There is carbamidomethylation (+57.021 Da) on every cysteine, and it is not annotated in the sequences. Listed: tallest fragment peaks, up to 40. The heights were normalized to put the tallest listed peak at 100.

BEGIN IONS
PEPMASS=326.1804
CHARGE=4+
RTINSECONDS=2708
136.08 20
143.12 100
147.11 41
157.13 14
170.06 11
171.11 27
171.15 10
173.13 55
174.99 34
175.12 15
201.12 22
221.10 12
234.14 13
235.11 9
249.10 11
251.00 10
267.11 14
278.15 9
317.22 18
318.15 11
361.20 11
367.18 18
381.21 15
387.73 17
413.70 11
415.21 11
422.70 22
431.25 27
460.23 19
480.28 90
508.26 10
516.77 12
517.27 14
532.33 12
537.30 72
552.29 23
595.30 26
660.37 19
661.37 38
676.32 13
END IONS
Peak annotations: 147.11 (y1), 278.15 (y2), 415.21 (y3), 676.32 (y5), 460.23 (y7 2+), 516.77 (y8 2+), 552.29 (y9 2+), 508.26 (y8-NH3 2+), 480.28 (b5-H2O), 171.15 (a2), 517.27 (y8 2+ iso1)
Leading candidate: VVALDKNFHMK
Match probability: 0.99
Other candidates: -
Theoretical neutral mass: 1300.6962 Da; Mass error: -2.8 ppm; Intensity explained: 27%; Bonds covered: 7 of 10; Observed mass: 1300.692 Da; Residues whose order the peaks leave open: D5-K6, N7-F8

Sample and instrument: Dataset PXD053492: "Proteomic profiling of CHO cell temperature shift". Source species: Cricetulus griseus. Digestion was done with trypsin. These are HCD spectra acquired on Orbitrap Eclipse.